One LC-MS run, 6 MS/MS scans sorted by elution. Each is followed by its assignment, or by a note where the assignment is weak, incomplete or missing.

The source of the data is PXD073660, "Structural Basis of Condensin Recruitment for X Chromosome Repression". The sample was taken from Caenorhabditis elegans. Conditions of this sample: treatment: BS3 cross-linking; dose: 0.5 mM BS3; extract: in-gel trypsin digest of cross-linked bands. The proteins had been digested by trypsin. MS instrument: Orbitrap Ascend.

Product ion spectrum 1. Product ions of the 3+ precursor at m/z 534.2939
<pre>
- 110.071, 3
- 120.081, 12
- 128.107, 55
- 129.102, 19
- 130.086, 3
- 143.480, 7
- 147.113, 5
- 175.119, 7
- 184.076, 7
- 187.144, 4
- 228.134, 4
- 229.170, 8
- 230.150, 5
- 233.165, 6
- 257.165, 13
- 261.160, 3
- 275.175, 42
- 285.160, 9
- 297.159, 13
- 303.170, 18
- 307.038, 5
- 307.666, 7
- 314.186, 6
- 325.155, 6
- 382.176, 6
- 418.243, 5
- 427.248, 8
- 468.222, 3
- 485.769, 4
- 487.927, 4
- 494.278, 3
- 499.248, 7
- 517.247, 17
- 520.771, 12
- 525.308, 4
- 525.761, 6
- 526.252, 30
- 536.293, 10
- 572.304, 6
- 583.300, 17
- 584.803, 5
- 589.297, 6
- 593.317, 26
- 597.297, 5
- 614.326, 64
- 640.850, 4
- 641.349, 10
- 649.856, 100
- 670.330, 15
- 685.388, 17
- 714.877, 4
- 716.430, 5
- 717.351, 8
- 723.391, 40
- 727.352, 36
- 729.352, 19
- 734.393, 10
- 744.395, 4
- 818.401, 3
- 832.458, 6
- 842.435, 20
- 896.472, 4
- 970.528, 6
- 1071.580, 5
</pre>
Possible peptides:
  [Acetyl]-LFLNTKIDPNQQK (75%)
Fragment matches:
<pre>
- 110.071, 3 n/a
- 120.081, 12 F immonium
- 128.107, 55 a1
- 129.102, 19 y1-H2O
- 130.086, 3 y1-NH3
- 143.480, 7 n/a
- 147.113, 5 y1
- 175.119, 7 n/a
- 184.076, 7 n/a
- 187.144, 4 n/a
- 228.134, 4 internal LN
- 229.170, 8 n/a
- 230.150, 5 internal TK
- 233.165, 6 internal FL-CO
- 257.165, 13 n/a
- 261.160, 3 internal FL
- 275.175, 42 n/a
- 285.160, 9 b2-H2O
- 297.159, 13 n/a
- 303.170, 18 b2
- 307.038, 5 n/a
- 307.666, 7 y5++
- 314.186, 6 n/a
- 325.155, 6 n/a
- 382.176, 6 n/a
- 418.243, 5 n/a
- 427.248, 8 n/a
- 468.222, 3 internal PNQQ
- 485.769, 4 y8++
- 487.927, 4 n/a
- 494.278, 3 b8++
- 499.248, 7 n/a
- 517.247, 17 n/a
- 520.771, 12 n/a
- 525.308, 4 n/a
- 525.761, 6 n/a
- 526.252, 30 n/a
- 536.293, 10 y9++
- 572.304, 6 n/a
- 583.300, 17 n/a
- 584.803, 5 y10-NH3++
- 589.297, 6 n/a
- 593.317, 26 y10++
- 597.297, 5 y5-NH3
- 614.326, 64 y5
- 640.850, 4 y11-H2O++
- 641.349, 10 y11-NH3++
- 649.856, 100 y11++
- 670.330, 15 n/a
- 685.388, 17 n/a
- 714.877, 4 y12-NH3++
- 716.430, 5 n/a
- 717.351, 8 n/a
- 723.391, 40 y12++
- 727.352, 36 n/a
- 729.352, 19 y6
- 734.393, 10 n/a
- 744.395, 4 n/a
- 818.401, 3 n/a
- 832.458, 6 n/a
- 842.435, 20 y7
- 896.472, 4 n/a
- 970.528, 6 y8
- 1071.580, 5 y9
</pre>

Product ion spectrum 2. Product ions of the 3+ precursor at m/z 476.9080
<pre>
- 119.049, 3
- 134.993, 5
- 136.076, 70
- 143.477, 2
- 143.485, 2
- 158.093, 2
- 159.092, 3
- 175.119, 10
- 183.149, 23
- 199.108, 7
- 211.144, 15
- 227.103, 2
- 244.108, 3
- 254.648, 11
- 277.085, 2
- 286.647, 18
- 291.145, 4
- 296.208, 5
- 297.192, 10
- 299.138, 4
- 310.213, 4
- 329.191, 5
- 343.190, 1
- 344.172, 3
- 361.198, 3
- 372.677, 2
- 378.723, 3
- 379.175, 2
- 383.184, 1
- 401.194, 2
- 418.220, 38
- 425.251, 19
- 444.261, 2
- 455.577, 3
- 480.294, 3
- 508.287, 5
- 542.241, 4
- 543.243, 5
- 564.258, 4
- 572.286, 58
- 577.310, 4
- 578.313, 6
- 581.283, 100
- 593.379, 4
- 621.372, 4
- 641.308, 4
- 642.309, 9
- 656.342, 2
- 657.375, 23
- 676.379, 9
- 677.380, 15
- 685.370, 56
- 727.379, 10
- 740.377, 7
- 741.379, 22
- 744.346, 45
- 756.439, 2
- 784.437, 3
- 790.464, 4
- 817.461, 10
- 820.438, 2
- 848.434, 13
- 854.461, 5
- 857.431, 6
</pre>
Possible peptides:
  [Delta:H(2)C(2)]-RLEM[Oxidation]IYYGWR (80%)
Fragment matches:
<pre>
- 119.049, 3 n/a
- 134.993, 5 n/a
- 136.076, 70 Y immonium
- 143.477, 2 n/a
- 143.485, 2 n/a
- 158.093, 2 y1-NH3
- 159.092, 3 W immonium
- 175.119, 10 y1
- 183.149, 23 n/a
- 199.108, 7 n/a
- 211.144, 15 n/a
- 227.103, 2 n/a
- 244.108, 3 internal GW
- 254.648, 11 n/a
- 277.085, 2 internal EM[Oxidation]
- 286.647, 18 b4++
- 291.145, 4 y4++
- 296.208, 5 b2
- 297.192, 10 n/a
- 299.138, 4 n/a
- 310.213, 4 n/a
- 329.191, 5 n/a
- 343.190, 1 b5++
- 344.172, 3 y2-NH3
- 361.198, 3 y2
- 372.677, 2 y5++
- 378.723, 3 n/a
- 379.175, 2 n/a
- 383.184, 1 n/a
- 401.194, 2 y3-NH3
- 418.220, 38 y3
- 425.251, 19 b3
- 444.261, 2 n/a
- 455.577, 3 p-CH4SO+++
- 480.294, 3 n/a
- 508.287, 5 b4-CH4SO
- 542.241, 4 n/a
- 543.243, 5 n/a
- 564.258, 4 y4-NH3
- 572.286, 58 b4
- 577.310, 4 n/a
- 578.313, 6 n/a
- 581.283, 100 y4
- 593.379, 4 n/a
- 621.372, 4 b5-CH4SO
- 641.308, 4 n/a
- 642.309, 9 n/a
- 656.342, 2 n/a
- 657.375, 23 a5
- 676.379, 9 n/a
- 677.380, 15 n/a
- 685.370, 56 b5
- 727.379, 10 n/a
- 740.377, 7 n/a
- 741.379, 22 n/a
- 744.346, 45 y5
- 756.439, 2 n/a
- 784.437, 3 b6-CH4SO
- 790.464, 4 n/a
- 817.461, 10 n/a
- 820.438, 2 a6
- 848.434, 13 b6
- 854.461, 5 n/a
- 857.431, 6 y6
</pre>

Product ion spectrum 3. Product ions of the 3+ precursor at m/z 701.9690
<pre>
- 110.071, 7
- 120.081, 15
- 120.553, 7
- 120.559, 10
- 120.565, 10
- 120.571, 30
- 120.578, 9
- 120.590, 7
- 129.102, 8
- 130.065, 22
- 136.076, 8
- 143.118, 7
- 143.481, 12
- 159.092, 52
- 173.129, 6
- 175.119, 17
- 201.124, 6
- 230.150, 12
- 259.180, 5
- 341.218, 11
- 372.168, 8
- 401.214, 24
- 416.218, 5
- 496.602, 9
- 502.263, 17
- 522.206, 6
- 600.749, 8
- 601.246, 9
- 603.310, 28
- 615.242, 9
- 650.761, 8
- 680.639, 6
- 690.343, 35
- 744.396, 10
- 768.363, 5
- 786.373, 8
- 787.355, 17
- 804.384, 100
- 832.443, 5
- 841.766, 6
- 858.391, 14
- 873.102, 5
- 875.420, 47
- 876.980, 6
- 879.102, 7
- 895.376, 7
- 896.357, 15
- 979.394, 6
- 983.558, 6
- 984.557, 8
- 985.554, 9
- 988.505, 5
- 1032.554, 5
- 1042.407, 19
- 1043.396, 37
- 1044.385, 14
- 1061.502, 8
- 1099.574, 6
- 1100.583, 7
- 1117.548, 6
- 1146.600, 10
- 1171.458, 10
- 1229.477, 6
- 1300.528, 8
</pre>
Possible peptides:
  SFHN[Deamidated]FFDM[Oxidation]WANSTTPER (95%)
Source protein: Condensin complex subunit capg-1 (capg-1, G5EFJ4)
Fragment matches:
<pre>
- 110.071, 7 H immonium
- 120.081, 15 F immonium
- 120.553, 7 n/a
- 120.559, 10 n/a
- 120.565, 10 n/a
- 120.571, 30 n/a
- 120.578, 9 n/a
- 120.590, 7 n/a
- 129.102, 8 n/a
- 130.065, 22 n/a
- 136.076, 8 n/a
- 143.118, 7 n/a
- 143.481, 12 n/a
- 159.092, 52 W immonium
- 173.129, 6 n/a
- 175.119, 17 y1
- 201.124, 6 n/a
- 230.150, 12 n/a
- 259.180, 5 n/a
- 341.218, 11 n/a
- 372.168, 8 b3
- 401.214, 24 y3
- 416.218, 5 n/a
- 496.602, 9 n/a
- 502.263, 17 y4
- 522.206, 6 b8++
- 600.749, 8 n/a
- 601.246, 9 n/a
- 603.310, 28 y5
- 615.242, 9 b9++
- 650.761, 8 b10++
- 680.639, 6 p-CH4SO+++
- 690.343, 35 y6
- 744.396, 10 n/a
- 768.363, 5 n/a
- 786.373, 8 y7-H2O
- 787.355, 17 y7-NH3
- 804.384, 100 y7
- 832.443, 5 n/a
- 841.766, 6 n/a
- 858.391, 14 y8-NH3
- 873.102, 5 n/a
- 875.420, 47 y8
- 876.980, 6 n/a
- 879.102, 7 n/a
- 895.376, 7 n/a
- 896.357, 15 b7
- 979.394, 6 b8-CH4SO
- 983.558, 6 n/a
- 984.557, 8 n/a
- 985.554, 9 n/a
- 988.505, 5 n/a
- 1032.554, 5 n/a
- 1042.407, 19 n/a
- 1043.396, 37 b8
- 1044.385, 14 n/a
- 1061.502, 8 y9
- 1099.574, 6 n/a
- 1100.583, 7 n/a
- 1117.548, 6 n/a
- 1146.600, 10 n/a
- 1171.458, 10 n/a
- 1229.477, 6 b9
- 1300.528, 8 b10
</pre>

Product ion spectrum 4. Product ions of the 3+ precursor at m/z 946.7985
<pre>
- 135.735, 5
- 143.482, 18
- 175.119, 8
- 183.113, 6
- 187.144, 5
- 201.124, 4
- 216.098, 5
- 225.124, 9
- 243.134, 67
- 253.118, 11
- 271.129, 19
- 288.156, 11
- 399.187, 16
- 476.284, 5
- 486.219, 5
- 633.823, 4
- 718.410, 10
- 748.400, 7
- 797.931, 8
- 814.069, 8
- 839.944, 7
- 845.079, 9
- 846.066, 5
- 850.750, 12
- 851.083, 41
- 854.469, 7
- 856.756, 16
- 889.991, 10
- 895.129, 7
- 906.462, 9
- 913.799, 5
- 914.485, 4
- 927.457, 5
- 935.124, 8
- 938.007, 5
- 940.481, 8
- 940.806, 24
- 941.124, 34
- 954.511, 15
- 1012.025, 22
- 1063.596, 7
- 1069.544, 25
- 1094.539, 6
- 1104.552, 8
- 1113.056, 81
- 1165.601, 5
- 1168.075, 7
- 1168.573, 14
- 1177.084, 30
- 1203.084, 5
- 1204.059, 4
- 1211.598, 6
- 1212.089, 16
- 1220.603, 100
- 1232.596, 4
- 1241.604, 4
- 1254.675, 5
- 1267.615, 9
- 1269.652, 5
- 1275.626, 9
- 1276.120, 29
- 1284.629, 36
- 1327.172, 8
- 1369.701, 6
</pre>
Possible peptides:
  [Acetyl]-DIQSQSDDEALVTKYRNDLESLTR (75%)
Fragment matches:
<pre>
- 135.735, 5 n/a
- 143.482, 18 n/a
- 175.119, 8 y1
- 183.113, 6 internal VT-H2O
- 187.144, 5 n/a
- 201.124, 4 internal VT
- 216.098, 5 internal QS
- 225.124, 9 n/a
- 243.134, 67 a2
- 253.118, 11 b2-H2O
- 271.129, 19 b2
- 288.156, 11 n/a
- 399.187, 16 b3
- 476.284, 5 y4
- 486.219, 5 b4
- 633.823, 4 y10++
- 718.410, 10 y6
- 748.400, 7 y12++
- 797.931, 8 y13++
- 814.069, 8 y21+++
- 839.944, 7 n/a
- 845.079, 9 n/a
- 846.066, 5 n/a
- 850.750, 12 n/a
- 851.083, 41 n/a
- 854.469, 7 y14++
- 856.756, 16 y22+++
- 889.991, 10 y15++
- 895.129, 7 n/a
- 906.462, 9 n/a
- 913.799, 5 n/a
- 914.485, 4 n/a
- 927.457, 5 n/a
- 935.124, 8 n/a
- 938.007, 5 n/a
- 940.481, 8 n/a
- 940.806, 24 n/a
- 941.124, 34 p-NH3+++
- 954.511, 15 y16++
- 1012.025, 22 y17++
- 1063.596, 7 n/a
- 1069.544, 25 y18++
- 1094.539, 6 n/a
- 1104.552, 8 y19-NH3++
- 1113.056, 81 y19++
- 1165.601, 5 n/a
- 1168.075, 7 y20-H2O++
- 1168.573, 14 y20-NH3++
- 1177.084, 30 y20++
- 1203.084, 5 n/a
- 1204.059, 4 n/a
- 1211.598, 6 y21-H2O++
- 1212.089, 16 y21-NH3++
- 1220.603, 100 y21++
- 1232.596, 4 n/a
- 1241.604, 4 n/a
- 1254.675, 5 n/a
- 1267.615, 9 n/a
- 1269.652, 5 n/a
- 1275.626, 9 y22-H2O++
- 1276.120, 29 y22-NH3++
- 1284.629, 36 y22++
- 1327.172, 8 n/a
- 1369.701, 6 n/a
</pre>

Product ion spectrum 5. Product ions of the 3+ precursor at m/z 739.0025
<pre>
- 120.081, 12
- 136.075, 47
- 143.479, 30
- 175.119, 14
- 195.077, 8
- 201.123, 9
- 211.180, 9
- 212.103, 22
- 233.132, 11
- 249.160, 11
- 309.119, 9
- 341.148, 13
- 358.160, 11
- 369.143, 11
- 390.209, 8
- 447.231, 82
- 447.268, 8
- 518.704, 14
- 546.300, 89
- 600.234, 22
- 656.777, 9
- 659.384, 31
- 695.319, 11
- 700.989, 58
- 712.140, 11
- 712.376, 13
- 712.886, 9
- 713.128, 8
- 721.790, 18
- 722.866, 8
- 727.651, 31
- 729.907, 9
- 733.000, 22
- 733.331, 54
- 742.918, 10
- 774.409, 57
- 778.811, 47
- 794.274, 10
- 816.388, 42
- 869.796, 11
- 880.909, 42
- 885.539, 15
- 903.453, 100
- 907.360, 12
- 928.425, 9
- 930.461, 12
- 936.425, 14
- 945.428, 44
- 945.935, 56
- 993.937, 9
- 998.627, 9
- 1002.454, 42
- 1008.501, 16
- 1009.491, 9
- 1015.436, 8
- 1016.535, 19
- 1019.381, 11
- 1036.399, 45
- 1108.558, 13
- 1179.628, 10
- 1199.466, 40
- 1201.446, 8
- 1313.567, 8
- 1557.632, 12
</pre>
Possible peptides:
  NPNEEGMLEYIEDIVGTNR and a sodium ion in place of a proton (+21.982 Da), position not fixed by the fragments (90%)
Source protein: Chromosome condensation protein dpy-27 (dpy-27, P48996)
Fragment matches:
<pre>
- 120.081, 12 n/a
- 136.075, 47 Y immonium
- 143.479, 30 n/a
- 175.119, 14 y1
- 195.077, 8 b2-NH3
- 201.123, 9 n/a
- 211.180, 9 n/a
- 212.103, 22 b2
- 233.132, 11 n/a
- 249.160, 11 n/a
- 309.119, 9 b3-NH3
- 341.148, 13 internal PNE
- 358.160, 11 internal IED
- 369.143, 11 n/a
- 390.209, 8 y3
- 447.231, 82 y4
- 447.268, 8 n/a
- 518.704, 14 n/a
- 546.300, 89 y5
- 600.234, 22 n/a
- 656.777, 9 n/a
- 659.384, 31 y6
- 695.319, 11 n/a
- 700.989, 58 y18+++
- 712.140, 11 n/a
- 712.376, 13 n/a
- 712.886, 9 n/a
- 713.128, 8 n/a
- 721.790, 18 n/a
- 722.866, 8 n/a
- 727.651, 31 n/a
- 729.907, 9 n/a
- 733.000, 22 p-H2O+++
- 733.331, 54 p-NH3+++
- 742.918, 10 n/a
- 774.409, 57 y7
- 778.811, 47 n/a
- 794.274, 10 b7
- 816.388, 42 n/a
- 869.796, 11 n/a
- 880.909, 42 y15++
- 885.539, 15 n/a
- 903.453, 100 y8
- 907.360, 12 b8
- 928.425, 9 n/a
- 930.461, 12 n/a
- 936.425, 14 y16-H2O++
- 945.428, 44 y16++
- 945.935, 56 y16++ iso1
- 993.937, 9 y17-NH3++
- 998.627, 9 n/a
- 1002.454, 42 y17++
- 1008.501, 16 n/a
- 1009.491, 9 n/a
- 1015.436, 8 n/a
- 1016.535, 19 y9
- 1019.381, 11 b9-NH3
- 1036.399, 45 b9
- 1108.558, 13 n/a
- 1179.628, 10 n/a
- 1199.466, 40 b10
- 1201.446, 8 n/a
- 1313.567, 8 n/a
- 1557.632, 12 n/a
</pre>

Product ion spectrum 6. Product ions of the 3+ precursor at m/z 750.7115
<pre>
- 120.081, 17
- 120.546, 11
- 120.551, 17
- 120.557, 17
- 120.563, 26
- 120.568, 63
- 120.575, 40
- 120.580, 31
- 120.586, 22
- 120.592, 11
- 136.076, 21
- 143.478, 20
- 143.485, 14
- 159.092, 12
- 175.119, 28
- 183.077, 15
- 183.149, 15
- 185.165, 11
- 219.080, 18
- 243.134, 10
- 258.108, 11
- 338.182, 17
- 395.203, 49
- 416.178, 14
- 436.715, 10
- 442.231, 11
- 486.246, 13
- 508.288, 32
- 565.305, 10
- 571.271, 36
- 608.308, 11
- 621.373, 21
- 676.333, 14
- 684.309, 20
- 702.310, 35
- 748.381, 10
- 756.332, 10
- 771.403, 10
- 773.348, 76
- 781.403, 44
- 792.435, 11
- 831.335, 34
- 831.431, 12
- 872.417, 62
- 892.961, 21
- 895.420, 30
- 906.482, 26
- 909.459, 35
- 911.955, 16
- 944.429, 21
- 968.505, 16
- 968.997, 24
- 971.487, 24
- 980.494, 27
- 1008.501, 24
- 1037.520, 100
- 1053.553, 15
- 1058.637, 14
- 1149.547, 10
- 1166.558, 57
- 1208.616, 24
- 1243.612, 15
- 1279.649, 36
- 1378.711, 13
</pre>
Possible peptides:
  [Acetyl]-ASIQEMAVVLEGAQC[Carbamidomethyl]IIGYR (75%)
Fragment matches:
<pre>
- 120.081, 17 n/a
- 120.546, 11 n/a
- 120.551, 17 n/a
- 120.557, 17 n/a
- 120.563, 26 n/a
- 120.568, 63 n/a
- 120.575, 40 n/a
- 120.580, 31 n/a
- 120.586, 22 n/a
- 120.592, 11 n/a
- 136.076, 21 Y immonium
- 143.478, 20 n/a
- 143.485, 14 n/a
- 159.092, 12 n/a
- 175.119, 28 y1
- 183.077, 15 b2-H2O
- 183.149, 15 n/a
- 185.165, 11 n/a
- 219.080, 18 n/a
- 243.134, 10 internal LE
- 258.108, 11 internal QE
- 338.182, 17 y2
- 395.203, 49 y3
- 416.178, 14 n/a
- 436.715, 10 n/a
- 442.231, 11 b4
- 486.246, 13 n/a
- 508.288, 32 y4
- 565.305, 10 n/a
- 571.271, 36 b5
- 608.308, 11 n/a
- 621.373, 21 y5
- 676.333, 14 n/a
- 684.309, 20 b6-H2O
- 702.310, 35 b6
- 748.381, 10 n/a
- 756.332, 10 b7-NH3
- 771.403, 10 n/a
- 773.348, 76 b7
- 781.403, 44 y6
- 792.435, 11 n/a
- 831.335, 34 n/a
- 831.431, 12 y15-H2O++
- 872.417, 62 b8
- 892.961, 21 n/a
- 895.420, 30 n/a
- 906.482, 26 n/a
- 909.459, 35 y7
- 911.955, 16 n/a
- 944.429, 21 n/a
- 968.505, 16 n/a
- 968.997, 24 y17++
- 971.487, 24 b9
- 980.494, 27 y8
- 1008.501, 24 n/a
- 1037.520, 100 y9
- 1053.553, 15 n/a
- 1058.637, 14 n/a
- 1149.547, 10 y10-NH3
- 1166.558, 57 y10
- 1208.616, 24 n/a
- 1243.612, 15 n/a
- 1279.649, 36 y11
- 1378.711, 13 y12
</pre>